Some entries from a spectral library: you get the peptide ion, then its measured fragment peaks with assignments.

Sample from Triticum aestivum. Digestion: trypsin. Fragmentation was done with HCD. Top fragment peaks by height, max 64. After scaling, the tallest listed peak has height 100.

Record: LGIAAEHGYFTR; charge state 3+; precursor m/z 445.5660
1051.5018=29 = y9,
980.4639=22 = y8,
909.4213=31 = y7,
790.4488=21,
787.4543=34,
780.3788=52 = y6,
777.4738=100,
776.4591=22,
713.4332=12,
693.3956=69,
675.3750=24,
649.3320=11,
643.3198=83 = y5,
642.3942=11,
630.4038=45,
629.3995=18,
611.3063=16 = y11^2,
586.3027=11 = y4,
585.3355=17,
564.3507=62,
526.2524=47 = y9^2,
519.3300=19,
517.3184=11,
490.7370=20 = y8^2,
456.2930=11,
451.2688=21,
436.6822=28,
436.2426=14,
423.6925=20,
423.2390=15 = y3,
395.7272=67,
390.6942=61 = y6^2,
373.2292=11,
338.1838=12,
288.2039=39,
275.2088=13,
273.1752=33,
272.1731=30,
259.1442=17 = y2-NH3,
242.1499=26 = internal GIA,
231.1504=19,
229.1191=16,
227.1035=19,
215.1398=17,
201.1234=38,
199.1077=31,
197.1291=11,
187.1451=13,
185.1284=23 = internal IA,
183.1125=12,
175.1193=91 = y1,
171.1131=78 = b2,
158.0932=17 = y1-NH3,
157.1341=30 = internal IA-CO,
147.1136=20,
143.1184=74 = a2,
143.0824=14 = internal AA,
138.0549=25,
136.0757=24 = immonium Y,
130.0867=21,
129.1025=50,
120.0810=39 = immonium F,
112.0874=11 = immonium R-NH3,
110.0716=62 = immonium H
Confidence: secure

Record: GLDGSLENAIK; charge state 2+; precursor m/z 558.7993
987.5334=13,
959.5142=3,
946.4852=24 = y9,
929.4644=4 = y9-NH3,
928.4774=4 = y9-H2O,
890.4807=7,
844.4891=4,
831.4557=14 = y8,
791.4168=8,
783.4467=7,
774.4449=9 = y7,
773.4408=3,
715.4501=3,
687.4219=7,
687.2949=4,
684.3672=3,
676.3845=6,
602.3671=6,
577.3146=24,
574.3204=9 = y5,
551.3301=2,
549.8060=4,
539.3194=7,
494.2736=4,
480.2644=4,
445.2788=7 = y4,
431.2084=5,
411.2277=6,
383.2316=3,
333.1934=11,
331.2355=4 = y3,
315.1788=3,
315.1308=2 = internal ENA,
312.1569=9,
286.1419=5 = b3,
260.1985=5 = y2,
260.0906=3 = internal DGS,
245.1300=7,
244.0933=7 = internal EN,
242.0770=3 = internal DGS-H2O,
229.1195=3 = internal LD,
226.1556=3,
225.7775=3,
223.1091=7,
201.1239=3 = internal SL,
197.1296=5,
186.0885=2 = internal NA,
185.1297=3 = internal AI,
175.1190=7,
173.1290=3 = internal SL-CO,
173.0564=6 = internal DG,
171.1132=25 = b2,
169.1344=10,
159.0922=24,
157.1337=3 = internal AI-CO,
156.0772=3,
147.1133=20 = y1,
143.1183=100 = a2,
136.0759=8,
131.0822=5,
130.0868=13 = y1-NH3,
129.1026=27 = y1-H2O,
120.0810=7,
110.0714=10
Confidence: secure

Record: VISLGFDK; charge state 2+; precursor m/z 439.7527
779.4327=13 = y7,
766.4086=4,
734.3663=13,
677.3785=5,
676.3529=3,
670.3687=36,
666.3474=70 = y6,
665.3096=13,
648.3389=4 = y6-H2O,
631.3450=4,
603.3452=7,
602.3041=7,
601.3099=29,
583.3599=6,
579.3150=12 = y5,
520.2448=4,
484.2891=100,
467.2563=9,
466.2318=32 = y4,
412.3045=14,
409.2101=11 = y3,
405.2129=3 = internal SLGF,
398.2488=3,
392.1314=3,
377.2212=5,
375.2326=3,
372.1704=3,
369.2626=9,
357.2256=4,
341.2665=5,
320.1261=6 = internal GFD,
282.1827=3 = b3-H2O,
274.1896=4,
270.1928=7,
265.1198=5,
262.1406=27 = y2,
258.1444=17 = internal SLG,
257.1621=4,
249.1598=5,
244.1309=4 = y2-H2O,
226.1197=4,
225.1711=6,
219.1507=4,
217.0988=4,
213.1606=17 = b2,
205.0982=4 = internal GF,
201.1239=22 = internal IS,
197.1296=3,
187.1450=5,
185.1654=91 = a2,
183.1504=4,
183.1134=3 = internal IS-H2O,
177.1034=5 = internal GF-CO,
175.1197=20,
173.1289=35 = internal IS-CO,
157.1095=4,
155.1188=4,
147.1133=28 = y1,
136.0763=17,
130.0866=15 = y1-NH3,
129.1026=25 = y1-H2O,
120.0812=38 = immonium F,
112.0874=4,
110.0717=12
Confidence: secure